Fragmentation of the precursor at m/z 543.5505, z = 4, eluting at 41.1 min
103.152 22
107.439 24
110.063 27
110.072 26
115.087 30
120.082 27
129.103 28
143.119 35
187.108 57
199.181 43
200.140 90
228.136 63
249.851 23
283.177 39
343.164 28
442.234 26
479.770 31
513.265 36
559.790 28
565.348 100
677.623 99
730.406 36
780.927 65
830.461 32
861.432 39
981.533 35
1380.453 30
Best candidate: NLDVAVTNIIHEMGVPAHIK
Posterior probability: 90%
Lower-ranked matches: none
PTMs: none
Bond coverage: 7 of 19
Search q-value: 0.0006
Measured neutral mass: 2170.173 Da
Residues the ladder does not order: N1-L2, V6-I10, E12-V15, P16-K20
Fragment ions:
y5 565.35
a2 200.14
b2 228.14
y5++ 283.18
b5 513.27
y9 981.53
b3 343.16
y10++ 559.79
y1-H2O 129.10
imm. H 110.07
b4 442.23

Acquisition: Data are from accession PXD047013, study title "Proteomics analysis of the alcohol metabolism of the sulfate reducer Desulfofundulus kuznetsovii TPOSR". Sample: Desulfofundulus sp. TPOSR. The sample: strain: TPOSR (DSM 110707); genome: GCF_011393055.1; material: cells; treatment: lactate (20 mM) as electron donor; time: mid-exponential phase. Proteins were digested with trypsin. Instrument = Orbitrap Exploris 480; fragmentation = HCD.